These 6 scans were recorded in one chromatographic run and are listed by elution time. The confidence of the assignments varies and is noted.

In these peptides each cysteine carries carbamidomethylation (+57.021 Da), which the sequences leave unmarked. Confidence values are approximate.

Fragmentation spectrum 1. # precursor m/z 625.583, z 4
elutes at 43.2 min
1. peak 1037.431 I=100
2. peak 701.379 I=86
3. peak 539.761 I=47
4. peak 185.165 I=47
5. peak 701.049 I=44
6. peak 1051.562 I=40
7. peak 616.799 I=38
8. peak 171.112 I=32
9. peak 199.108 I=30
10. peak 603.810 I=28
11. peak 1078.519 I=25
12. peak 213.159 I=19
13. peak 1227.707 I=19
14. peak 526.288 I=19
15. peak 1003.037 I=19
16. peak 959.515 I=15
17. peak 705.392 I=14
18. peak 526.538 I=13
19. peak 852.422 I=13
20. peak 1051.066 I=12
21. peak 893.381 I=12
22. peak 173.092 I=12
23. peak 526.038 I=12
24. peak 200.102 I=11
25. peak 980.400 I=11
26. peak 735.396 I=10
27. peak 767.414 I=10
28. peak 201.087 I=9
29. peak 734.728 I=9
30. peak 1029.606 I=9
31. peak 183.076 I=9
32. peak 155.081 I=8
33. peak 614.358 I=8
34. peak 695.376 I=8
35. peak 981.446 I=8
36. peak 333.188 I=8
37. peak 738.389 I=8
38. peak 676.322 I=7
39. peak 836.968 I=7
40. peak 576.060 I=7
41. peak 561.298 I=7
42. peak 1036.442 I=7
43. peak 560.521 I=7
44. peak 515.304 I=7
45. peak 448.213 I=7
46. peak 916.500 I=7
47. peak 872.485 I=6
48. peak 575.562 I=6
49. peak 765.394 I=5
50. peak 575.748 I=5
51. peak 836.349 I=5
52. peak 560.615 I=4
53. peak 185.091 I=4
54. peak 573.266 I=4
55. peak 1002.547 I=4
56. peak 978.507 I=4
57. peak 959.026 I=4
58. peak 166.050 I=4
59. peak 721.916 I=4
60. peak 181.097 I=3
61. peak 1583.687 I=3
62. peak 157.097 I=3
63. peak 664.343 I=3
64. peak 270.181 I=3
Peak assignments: b2-NH3+ 183.08, b2+ 200.10, y9++ 515.30, y11++ 614.36, b14-H2O++ 676.32, y20+++ 701.38, y6+ 705.39, y13++ 721.92, y22+++ 767.41, y15++ 836.97, y16++ 872.49, y18++ 959.52, y19++ 1003.04, y9+ 1029.61, y20++ 1051.56, y11+ 1227.71
Match: AQPTPSSSATQ(deam)SKPTPVKPNYALK
How sure: 0.90

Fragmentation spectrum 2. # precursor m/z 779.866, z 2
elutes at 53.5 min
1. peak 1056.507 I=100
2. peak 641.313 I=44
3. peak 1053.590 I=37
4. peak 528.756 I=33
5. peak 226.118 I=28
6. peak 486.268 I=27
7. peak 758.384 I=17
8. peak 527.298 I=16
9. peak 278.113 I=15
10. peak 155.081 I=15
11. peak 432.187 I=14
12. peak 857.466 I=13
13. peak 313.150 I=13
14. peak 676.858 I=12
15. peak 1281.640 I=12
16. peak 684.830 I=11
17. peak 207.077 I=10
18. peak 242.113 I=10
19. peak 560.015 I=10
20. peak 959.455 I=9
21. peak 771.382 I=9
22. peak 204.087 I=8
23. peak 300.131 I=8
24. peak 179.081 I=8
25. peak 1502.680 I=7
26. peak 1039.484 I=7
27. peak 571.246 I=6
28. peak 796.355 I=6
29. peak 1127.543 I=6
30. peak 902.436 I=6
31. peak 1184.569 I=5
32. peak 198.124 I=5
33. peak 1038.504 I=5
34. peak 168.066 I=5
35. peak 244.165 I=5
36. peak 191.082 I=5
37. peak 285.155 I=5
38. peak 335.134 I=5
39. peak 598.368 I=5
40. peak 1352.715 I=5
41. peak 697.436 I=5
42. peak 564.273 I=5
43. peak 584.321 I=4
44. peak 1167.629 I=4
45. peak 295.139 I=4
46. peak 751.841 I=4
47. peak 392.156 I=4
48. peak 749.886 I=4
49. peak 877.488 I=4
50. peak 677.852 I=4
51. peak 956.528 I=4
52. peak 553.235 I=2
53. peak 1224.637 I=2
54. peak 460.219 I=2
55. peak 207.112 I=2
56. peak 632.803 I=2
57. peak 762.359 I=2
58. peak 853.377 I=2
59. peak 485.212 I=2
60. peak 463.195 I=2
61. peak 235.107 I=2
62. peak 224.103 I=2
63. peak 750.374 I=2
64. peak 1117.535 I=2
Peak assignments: internal PG 155.08, b1+ 191.08, internal QP-CO 198.12, internal SPG-H2O 224.10, internal QP 226.12, internal SPG 242.11, b2+ 278.11, internal SQP-H2O 295.14, internal SQP 313.15, b4+ 432.19, b5-H2O+ 485.21, y4+ 486.27, y11++ 528.76, y12++ 564.27, y14-NH3++ 632.80, y14++ 641.31, y15++ 684.83, y7+ 758.38, y9+ 902.44, y10+ 959.46, y11-H2O+ 1038.50, y11-NH3+ 1039.48, y11+ 1056.51, y12+ 1127.54, y13+ 1184.57
Match: (carb)-FSPGAPGGSGSQPNQK
How sure: 0.99

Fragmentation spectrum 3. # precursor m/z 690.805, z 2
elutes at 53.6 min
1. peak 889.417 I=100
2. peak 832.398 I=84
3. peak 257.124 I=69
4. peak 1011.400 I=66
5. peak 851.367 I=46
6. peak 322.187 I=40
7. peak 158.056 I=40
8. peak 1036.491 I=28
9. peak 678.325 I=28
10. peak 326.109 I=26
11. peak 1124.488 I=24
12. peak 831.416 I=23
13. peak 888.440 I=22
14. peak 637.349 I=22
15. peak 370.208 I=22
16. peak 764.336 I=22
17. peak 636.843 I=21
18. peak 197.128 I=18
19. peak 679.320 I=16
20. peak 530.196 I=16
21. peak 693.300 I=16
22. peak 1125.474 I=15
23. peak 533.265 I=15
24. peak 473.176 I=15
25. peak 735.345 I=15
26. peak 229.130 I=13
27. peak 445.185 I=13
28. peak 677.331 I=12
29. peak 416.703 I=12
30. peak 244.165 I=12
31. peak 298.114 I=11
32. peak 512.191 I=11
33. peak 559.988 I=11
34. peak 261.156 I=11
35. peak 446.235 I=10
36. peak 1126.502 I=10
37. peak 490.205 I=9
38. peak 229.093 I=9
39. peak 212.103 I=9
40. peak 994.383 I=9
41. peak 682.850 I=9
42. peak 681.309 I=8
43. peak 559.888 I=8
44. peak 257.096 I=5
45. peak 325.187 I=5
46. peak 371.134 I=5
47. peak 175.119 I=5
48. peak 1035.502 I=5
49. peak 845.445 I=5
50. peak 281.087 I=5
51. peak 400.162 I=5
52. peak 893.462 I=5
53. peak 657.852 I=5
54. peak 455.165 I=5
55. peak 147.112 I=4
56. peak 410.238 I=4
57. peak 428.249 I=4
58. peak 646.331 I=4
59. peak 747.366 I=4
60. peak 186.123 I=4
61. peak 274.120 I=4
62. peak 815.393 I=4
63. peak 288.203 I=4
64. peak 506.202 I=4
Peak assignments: y1+ 147.11, b1+ 158.06, y2-H2O+ 186.12, a2+ 229.13, b2+ 257.12, y3+ 261.16, b3+ 370.21, y5+ 446.24, y10++ 506.20, y6+ 533.27, y7+ 693.30, y8+ 764.34, y9+ 851.37, y10+ 1011.40, y11+ 1124.49
Match: (carb)-NVLCSACSGQGGK
How sure: 0.99

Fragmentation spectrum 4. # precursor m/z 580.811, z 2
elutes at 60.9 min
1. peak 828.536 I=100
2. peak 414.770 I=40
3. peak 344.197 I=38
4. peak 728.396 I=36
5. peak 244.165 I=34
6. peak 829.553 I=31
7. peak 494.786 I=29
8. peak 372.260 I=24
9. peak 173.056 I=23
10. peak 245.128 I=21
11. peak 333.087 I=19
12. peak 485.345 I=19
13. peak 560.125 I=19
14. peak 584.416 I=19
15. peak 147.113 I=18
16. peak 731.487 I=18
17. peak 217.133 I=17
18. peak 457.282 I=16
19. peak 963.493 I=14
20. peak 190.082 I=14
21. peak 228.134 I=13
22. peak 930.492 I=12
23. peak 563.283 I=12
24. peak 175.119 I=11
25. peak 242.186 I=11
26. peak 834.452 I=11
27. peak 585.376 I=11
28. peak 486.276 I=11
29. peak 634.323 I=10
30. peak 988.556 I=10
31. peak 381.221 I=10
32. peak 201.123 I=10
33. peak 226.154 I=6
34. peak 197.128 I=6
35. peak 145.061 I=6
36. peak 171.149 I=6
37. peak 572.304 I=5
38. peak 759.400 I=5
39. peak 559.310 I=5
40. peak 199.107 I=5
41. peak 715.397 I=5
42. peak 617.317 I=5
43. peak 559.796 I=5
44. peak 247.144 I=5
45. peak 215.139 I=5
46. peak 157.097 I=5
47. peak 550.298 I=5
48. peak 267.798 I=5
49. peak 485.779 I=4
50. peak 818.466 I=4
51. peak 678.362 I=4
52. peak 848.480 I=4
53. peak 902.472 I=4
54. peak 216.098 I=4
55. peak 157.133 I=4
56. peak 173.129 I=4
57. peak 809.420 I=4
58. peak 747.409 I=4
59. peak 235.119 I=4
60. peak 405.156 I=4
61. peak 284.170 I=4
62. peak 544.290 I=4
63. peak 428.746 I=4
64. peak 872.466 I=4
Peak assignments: a1+ 145.06, y1+ 147.11, b1+ 173.06, internal PF-CO 217.13, y2-H2O+ 226.15, internal IK 242.19, y2+ 244.17, internal PF 245.13, internal FV 247.14, b2+ 333.09, internal PFV 344.20, y3+ 372.26, y7++ 414.77, internal PFVI 457.28, y4+ 485.35, y8-NH3++ 486.28, y8++ 494.79, precursor-NH3++ 572.30, y5+ 584.42, internal PFVIK 585.38, y6+ 731.49, y7+ 828.54, y8+ 988.56
Match: (carb)-ECPFVIKPK
How sure: 0.99

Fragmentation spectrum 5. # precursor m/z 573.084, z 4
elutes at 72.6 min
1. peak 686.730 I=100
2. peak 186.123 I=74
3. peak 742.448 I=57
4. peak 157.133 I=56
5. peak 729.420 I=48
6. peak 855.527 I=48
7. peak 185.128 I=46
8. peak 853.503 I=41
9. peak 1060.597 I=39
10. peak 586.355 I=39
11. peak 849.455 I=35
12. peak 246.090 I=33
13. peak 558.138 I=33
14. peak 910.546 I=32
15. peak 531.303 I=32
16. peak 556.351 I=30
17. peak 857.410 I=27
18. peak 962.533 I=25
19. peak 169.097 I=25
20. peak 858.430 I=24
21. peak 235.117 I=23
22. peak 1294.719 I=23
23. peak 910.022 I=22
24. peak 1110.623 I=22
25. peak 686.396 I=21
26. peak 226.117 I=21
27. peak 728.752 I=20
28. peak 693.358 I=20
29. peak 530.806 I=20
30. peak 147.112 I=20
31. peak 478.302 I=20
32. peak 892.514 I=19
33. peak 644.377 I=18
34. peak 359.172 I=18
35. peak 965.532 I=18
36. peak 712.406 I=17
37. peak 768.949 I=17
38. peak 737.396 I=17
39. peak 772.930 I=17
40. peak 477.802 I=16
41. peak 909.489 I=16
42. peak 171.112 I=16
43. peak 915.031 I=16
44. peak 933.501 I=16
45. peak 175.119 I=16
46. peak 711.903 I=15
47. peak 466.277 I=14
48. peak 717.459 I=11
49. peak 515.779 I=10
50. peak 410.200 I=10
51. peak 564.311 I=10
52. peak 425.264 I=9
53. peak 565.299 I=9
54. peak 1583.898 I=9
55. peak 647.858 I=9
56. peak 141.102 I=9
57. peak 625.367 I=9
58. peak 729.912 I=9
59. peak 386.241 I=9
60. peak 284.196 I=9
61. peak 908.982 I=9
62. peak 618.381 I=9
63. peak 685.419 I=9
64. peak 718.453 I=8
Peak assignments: y1+ 147.11, a2+ 186.12, b13+++ 466.28, y9++ 530.81, y9++ isotope 531.30, b5-H2O+ 565.30, y11++ 647.86, y12++ 711.90, y12++ isotope 712.41, y15++ 853.50, y7+ 892.51, y9+ 1060.60, y11+ 1294.72
Match: NVQQIGILKPHPAYVQLLEK isolated at M+1
How sure: 0.90

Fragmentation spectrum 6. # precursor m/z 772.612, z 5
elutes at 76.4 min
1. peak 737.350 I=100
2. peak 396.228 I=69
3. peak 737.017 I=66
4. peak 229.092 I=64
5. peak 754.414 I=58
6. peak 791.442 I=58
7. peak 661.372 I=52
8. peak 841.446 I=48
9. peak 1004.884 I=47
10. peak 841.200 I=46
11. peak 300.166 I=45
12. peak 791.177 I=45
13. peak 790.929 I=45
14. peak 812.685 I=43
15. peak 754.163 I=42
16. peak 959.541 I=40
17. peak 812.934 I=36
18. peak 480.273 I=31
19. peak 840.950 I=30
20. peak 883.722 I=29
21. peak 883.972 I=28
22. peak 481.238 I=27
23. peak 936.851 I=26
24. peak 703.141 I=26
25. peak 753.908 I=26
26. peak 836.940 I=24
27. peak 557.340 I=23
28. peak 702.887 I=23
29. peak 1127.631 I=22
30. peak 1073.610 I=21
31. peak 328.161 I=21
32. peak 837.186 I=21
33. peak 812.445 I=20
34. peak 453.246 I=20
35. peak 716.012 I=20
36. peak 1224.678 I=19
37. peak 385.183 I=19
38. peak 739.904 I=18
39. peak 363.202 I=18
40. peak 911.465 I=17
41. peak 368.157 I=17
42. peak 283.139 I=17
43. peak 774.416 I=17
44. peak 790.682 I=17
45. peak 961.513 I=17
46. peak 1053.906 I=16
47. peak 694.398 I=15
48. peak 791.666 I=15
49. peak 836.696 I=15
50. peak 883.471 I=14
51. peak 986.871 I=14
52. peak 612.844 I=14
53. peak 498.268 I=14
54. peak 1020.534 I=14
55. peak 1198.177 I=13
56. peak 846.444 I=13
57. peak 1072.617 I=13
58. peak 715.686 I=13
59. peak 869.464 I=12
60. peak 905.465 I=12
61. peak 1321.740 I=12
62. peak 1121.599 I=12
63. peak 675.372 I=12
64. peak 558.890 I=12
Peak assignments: b3+ 229.09, a4+ 300.17, b4+ 328.16, internal PPPA 363.20, b5-NH3+ 368.16, b5+ 385.18, y7++ 396.23, y9++ 480.27, b6-NH3+ 481.24, b6+ 498.27, y5+ 557.34, y12++ 612.84, y13++ 661.37, y6+ 694.40, y7-NH3+ 774.42, y7+ 791.44, b25+++ 846.44, b19-H2O++ 905.47, y27+++ 936.85, y9+ 959.54, y29+++ 1004.88, y30+++ 1053.91, y20++ 1072.62, y11+ 1127.63, y12+ 1224.68, y13+ 1321.74
Match: GGNVGINSFGFGGSNVHIILRPNTQPPPAPAPHATLPR isolated at M+1
How sure: 0.80
Other possibilities: something unlisted (0.20)

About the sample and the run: Sample from Homo sapiens. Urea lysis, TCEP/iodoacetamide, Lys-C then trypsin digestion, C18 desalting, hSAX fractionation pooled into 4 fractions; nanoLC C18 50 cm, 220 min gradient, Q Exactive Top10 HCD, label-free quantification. Cleaved with trypsin. Ion dissociation was performed by HCD.